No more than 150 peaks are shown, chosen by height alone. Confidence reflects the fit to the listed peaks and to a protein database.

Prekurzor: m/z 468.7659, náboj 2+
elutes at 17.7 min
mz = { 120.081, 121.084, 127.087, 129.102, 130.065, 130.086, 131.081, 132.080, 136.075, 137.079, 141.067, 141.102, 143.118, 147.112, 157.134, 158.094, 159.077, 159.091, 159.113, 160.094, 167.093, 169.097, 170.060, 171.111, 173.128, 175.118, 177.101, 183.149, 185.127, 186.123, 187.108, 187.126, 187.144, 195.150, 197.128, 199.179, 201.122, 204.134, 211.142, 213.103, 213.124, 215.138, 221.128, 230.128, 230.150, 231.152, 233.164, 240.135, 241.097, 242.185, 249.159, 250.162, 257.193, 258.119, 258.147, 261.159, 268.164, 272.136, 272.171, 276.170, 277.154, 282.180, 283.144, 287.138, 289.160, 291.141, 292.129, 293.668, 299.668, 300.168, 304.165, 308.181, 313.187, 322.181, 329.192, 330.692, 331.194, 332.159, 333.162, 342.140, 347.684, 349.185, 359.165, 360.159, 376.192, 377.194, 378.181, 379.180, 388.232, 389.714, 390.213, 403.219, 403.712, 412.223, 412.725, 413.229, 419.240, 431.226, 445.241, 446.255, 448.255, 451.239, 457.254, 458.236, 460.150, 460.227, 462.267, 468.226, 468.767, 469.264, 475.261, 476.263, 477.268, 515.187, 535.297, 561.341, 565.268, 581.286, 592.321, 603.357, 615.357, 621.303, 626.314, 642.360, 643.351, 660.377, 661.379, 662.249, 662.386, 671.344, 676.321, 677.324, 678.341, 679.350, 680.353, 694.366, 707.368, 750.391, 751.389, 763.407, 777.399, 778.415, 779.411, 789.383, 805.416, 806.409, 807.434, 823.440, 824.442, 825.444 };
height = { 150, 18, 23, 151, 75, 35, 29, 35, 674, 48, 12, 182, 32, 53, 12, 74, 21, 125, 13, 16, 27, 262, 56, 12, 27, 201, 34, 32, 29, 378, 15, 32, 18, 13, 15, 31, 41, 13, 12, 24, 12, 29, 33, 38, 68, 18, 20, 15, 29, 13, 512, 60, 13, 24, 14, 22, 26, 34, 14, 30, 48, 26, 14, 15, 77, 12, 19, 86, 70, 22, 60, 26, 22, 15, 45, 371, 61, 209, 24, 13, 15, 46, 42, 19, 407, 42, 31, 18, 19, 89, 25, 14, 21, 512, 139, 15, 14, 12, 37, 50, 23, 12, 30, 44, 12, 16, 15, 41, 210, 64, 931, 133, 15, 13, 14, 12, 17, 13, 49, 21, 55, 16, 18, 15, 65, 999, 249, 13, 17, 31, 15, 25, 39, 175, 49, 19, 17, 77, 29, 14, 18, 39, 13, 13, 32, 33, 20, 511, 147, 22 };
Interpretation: LFDIM[+57.0215]LK
Match confidence: 85%
Could also be: something else (confidence 15%)
Chemical formula: C44H73N9O11S; Calculated monoisotopic mass: 935.5150 Da; Mass error: +2.4 ppm; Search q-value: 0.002
Marked peaks: 120.081 = immonium F, 121.084 = immonium F 13C, 129.102 = y1-18, 130.086 = y1-17, 147.112 = y1, 233.164 = a2, 242.185 = y2-18, 261.159 = b2, 376.192 = b3, 377.194 = b3 13C, 403.219 = y6-18(2+), 403.712 = y6-17(2+), 412.223 = y6(2+), 412.725 = y6(2+) 13C, 413.229 = y6(2+) 13C2, 431.226 = y3-17, 448.255 = y3, 468.767 = precursor(2+), 469.264 = precursor(2+) 13C, 561.341 = y4, 677.324 = b5, 805.416 = y6-18, 806.409 = y6-17, 823.440 = y6, 824.442 = y6 13C, 825.444 = y6 13C2

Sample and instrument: This one is from Arabidopsis thaliana. Sample details: material: anthers; time: flower stage 12-15; extract: immunoprecipitate. Proteolytic enzyme: trypsin. Fragmentation by HCD; spectra measured on LTQ.